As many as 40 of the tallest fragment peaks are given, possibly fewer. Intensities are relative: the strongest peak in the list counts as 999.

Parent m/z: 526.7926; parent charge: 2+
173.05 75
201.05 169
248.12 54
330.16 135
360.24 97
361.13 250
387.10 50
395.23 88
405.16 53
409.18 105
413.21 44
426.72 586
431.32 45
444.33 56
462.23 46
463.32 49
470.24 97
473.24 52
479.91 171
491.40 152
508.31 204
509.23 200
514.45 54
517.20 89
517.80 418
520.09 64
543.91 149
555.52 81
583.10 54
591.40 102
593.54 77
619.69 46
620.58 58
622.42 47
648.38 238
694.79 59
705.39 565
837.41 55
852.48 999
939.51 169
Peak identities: 395.23: y3 +TFK, 591.40: y5 +PV, 648.38: y6 +G, 705.39: y7 +G, 852.48: y8 +F, 426.72: y8^2, 939.51: y9 +S, 470.24: y9^2, 201.05: b2 +LS, 405.16: b4 +FG, 462.23: b5 +G, 330.16: b3-H2O, 387.10: b4-H2O, 444.33: b5-H2O, 173.05: a2, 517.80: parent-H2O^2
Matches:
1) LSFGGPVTFK (confidence 99%)
Modified residues: none
Formula: C51H77N11O13
Precursor mass error: +0.4 ppm
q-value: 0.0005
Taxon: Bacillus subtilis
Specificity: one end was not made by the enzyme

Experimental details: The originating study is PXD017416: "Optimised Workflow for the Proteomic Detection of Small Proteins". The sample derives from Bacillus subtilis subsp. subtilis str. 168. Sample details: strain: 168 trp+; material: cells; extract: trypsin digest; method: LTQ Orbitrap Elite, CID. Protease used: trypsin. Frag. method: CID. Low-resolution MS/MS; allow 0.5 m/z on fragment masses.